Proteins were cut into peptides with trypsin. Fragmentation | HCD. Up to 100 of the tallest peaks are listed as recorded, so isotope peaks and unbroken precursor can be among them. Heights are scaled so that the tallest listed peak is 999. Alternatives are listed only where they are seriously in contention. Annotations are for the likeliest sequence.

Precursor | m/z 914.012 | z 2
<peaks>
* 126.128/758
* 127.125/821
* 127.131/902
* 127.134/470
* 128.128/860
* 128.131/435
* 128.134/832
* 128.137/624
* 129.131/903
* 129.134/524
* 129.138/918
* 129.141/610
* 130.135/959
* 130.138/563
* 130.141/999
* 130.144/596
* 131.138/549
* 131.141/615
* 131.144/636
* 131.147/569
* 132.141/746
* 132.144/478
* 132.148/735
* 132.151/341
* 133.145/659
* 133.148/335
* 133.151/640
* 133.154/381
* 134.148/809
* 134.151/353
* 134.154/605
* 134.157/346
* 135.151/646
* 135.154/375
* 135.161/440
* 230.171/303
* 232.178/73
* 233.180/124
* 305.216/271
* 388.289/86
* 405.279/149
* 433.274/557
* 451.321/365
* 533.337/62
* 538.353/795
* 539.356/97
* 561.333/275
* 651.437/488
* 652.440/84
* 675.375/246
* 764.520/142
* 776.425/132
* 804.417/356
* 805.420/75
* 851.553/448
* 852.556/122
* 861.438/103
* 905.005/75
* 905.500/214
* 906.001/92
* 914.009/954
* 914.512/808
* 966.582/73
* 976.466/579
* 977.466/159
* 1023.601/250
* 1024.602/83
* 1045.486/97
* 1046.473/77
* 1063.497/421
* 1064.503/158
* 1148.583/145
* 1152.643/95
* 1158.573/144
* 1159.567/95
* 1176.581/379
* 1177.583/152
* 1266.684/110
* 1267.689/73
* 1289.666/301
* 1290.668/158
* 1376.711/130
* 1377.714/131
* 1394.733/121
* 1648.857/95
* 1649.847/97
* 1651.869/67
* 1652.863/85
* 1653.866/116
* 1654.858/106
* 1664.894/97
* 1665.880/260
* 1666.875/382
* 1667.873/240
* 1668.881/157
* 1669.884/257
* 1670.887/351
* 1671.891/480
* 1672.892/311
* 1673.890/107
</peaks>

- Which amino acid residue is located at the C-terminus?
  That is lysine (K).

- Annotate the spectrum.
  y(1) (451.32); y(2) (538.35); y(3) (651.44); y(4) (764.52); y(5) (851.55); y(6) (966.58); y(7) (1023.60); y(8) (1152.64); y(9) (1266.68); y(10) (1394.73); b(1) (433.27); b(2) (561.33); b(3) (675.38); b(4) (804.42); b(5) (861.44); b(6) (976.47); b(7) (1063.50); b(8) (1176.58); b(9) (1289.67); b(10) (1376.71); y(10)-NH3 (1377.71); b(7)-H2O (1045.49); b(7)-NH3 (1046.47); b(8)-H2O (1158.57); a(1) (405.28); a(2) (533.34); a(4) (776.43); a(8) (1148.58); precursor-H2O++ (905.01); precursor-NH3++ (905.50); precursor++ (914.01); whole tag (305.22); reporter ion (126.13); reporter ion (127.13); reporter ion (127.13); reporter ion (127.13); reporter ion (128.13); reporter ion (128.13); reporter ion (128.13); reporter ion (128.14); reporter ion (129.13); reporter ion (129.13); reporter ion (129.14); reporter ion (129.14); reporter ion (130.14); reporter ion (130.14); reporter ion (130.14); reporter ion (130.14); reporter ion (131.14); reporter ion (131.14); reporter ion (131.14); reporter ion (131.15); reporter ion (132.14); reporter ion (132.14); reporter ion (132.15); reporter ion (132.15); reporter ion (133.15); reporter ion (133.15); reporter ion (133.15); reporter ion (133.15); reporter ion (134.15); reporter ion (134.15); reporter ion (134.15); reporter ion (134.16); reporter ion (135.15); reporter ion (135.15); reporter ion (135.16); y(2) isotope (539.36); y(3) isotope (652.44); b(4) isotope (805.42); y(5) isotope (852.56); precursor-NH3++ isotope (906.00); precursor++ isotope (914.51); b(6) isotope (977.47); y(7) isotope (1024.60); b(7) isotope (1064.50); b(8)-H2O isotope (1159.57); b(8) isotope (1177.58); y(9) isotope (1267.69); b(9) isotope (1290.67)

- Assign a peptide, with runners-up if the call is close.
  (+304.21)-QQNEGDSIISK(+304.21) (99%)

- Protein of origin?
  Thyroid receptor-interacting protein 11 (TRIP11, Q15643), residues 521 to 531.

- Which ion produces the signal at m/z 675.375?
  The m/z 675.375 peak is b(3), meaning the first 3 residues (QQN), charge 1+.